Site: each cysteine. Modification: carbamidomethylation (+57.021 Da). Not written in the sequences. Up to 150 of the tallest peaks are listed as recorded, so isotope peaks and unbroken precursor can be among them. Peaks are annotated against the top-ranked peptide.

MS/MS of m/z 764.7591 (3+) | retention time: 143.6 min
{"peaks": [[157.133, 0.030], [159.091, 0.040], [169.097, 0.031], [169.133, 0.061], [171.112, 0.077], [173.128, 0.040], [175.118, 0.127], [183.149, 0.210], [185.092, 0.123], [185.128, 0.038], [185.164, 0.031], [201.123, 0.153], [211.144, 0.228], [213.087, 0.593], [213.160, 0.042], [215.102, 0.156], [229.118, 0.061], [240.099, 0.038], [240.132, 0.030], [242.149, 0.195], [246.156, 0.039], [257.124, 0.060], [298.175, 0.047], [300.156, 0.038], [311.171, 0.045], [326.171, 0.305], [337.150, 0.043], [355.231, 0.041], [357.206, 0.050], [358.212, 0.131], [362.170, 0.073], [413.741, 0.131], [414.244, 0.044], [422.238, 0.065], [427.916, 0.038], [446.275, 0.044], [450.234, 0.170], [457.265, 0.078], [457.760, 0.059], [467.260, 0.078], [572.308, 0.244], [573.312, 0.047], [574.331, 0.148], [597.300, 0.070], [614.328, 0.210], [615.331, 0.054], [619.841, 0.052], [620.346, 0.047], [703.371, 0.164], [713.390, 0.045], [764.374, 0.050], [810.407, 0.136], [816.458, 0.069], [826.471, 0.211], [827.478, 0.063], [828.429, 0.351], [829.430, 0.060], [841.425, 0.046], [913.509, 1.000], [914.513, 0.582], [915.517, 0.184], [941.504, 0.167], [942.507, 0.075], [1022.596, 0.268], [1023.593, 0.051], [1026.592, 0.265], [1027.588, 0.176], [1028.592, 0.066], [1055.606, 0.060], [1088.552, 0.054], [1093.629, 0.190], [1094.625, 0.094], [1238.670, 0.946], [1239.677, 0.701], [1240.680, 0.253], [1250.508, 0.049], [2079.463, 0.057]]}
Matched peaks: 169.097 -> AP internal | 173.128 -> VT-CO internal | 175.118 -> y1 | 183.149 -> PL-CO internal | 185.092 -> PD-CO internal | 201.123 -> VT internal | 211.144 -> PL internal | 213.087 -> PD internal | 215.102 -> VD internal | 229.118 -> DL internal | 240.099 -> b3-NH3 | 246.156 -> y2 | 257.124 -> b3 | 326.171 -> LPD internal | 337.150 -> b4-NH3 | 358.212 -> PLF internal | 362.170 -> FVD internal | 446.275 -> y4 | 450.234 -> b5-NH3 | 457.265 -> y8 2+ | 467.260 -> b5 | 572.308 -> PLFVD internal | 573.312 -> PLFVD internal M+1 | 574.331 -> y5 | 597.300 -> b6-NH3 | 614.328 -> b6 | 615.331 -> b6 M+1 | 619.841 -> y11 2+ | 620.346 -> y11 2+ M+1 | 703.371 -> y6 | 713.390 -> b7 | 810.407 -> b8-H2O | 816.458 -> y7 | 828.429 -> b8 | 829.430 -> b8 M+1 | 913.509 -> y8 | 914.513 -> y8 M+1 | 915.517 -> y8 M+2 | 941.504 -> b9 | 942.507 -> b9 M+1 | 1026.592 -> y9 | 1027.588 -> y9 M+1 | 1028.592 -> y9 M+2 | 1238.670 -> y11 | 1239.677 -> y11 M+1 | 1240.680 -> y11 M+2
Putative peptide: QGAPLFVDLLPDLPLEQVTAR
Conf.: 99%
Modifications: none
Formula: C105H170N26O31
Calculated monoisotopic mass: 2291.2525 Da
Intensity explained: 79%
Protein's organism: Ruegeria pomeroyi
Neutral mass: 2291.255 Da
Order not shown by the fragments: Q1-A3, P4-L5, P11-D12, V18-T19

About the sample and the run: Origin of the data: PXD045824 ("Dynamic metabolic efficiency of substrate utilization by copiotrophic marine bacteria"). Species in the dataset: Alteromonas macleodii and Ruegeria pomeroyi DSS-3. Conditions of this sample: strain: DSS-3; material: cells; medium: acetate. Proteins were proteolysed with trypsin. The experiment used Orbitrap Fusion as its mass spectrometer.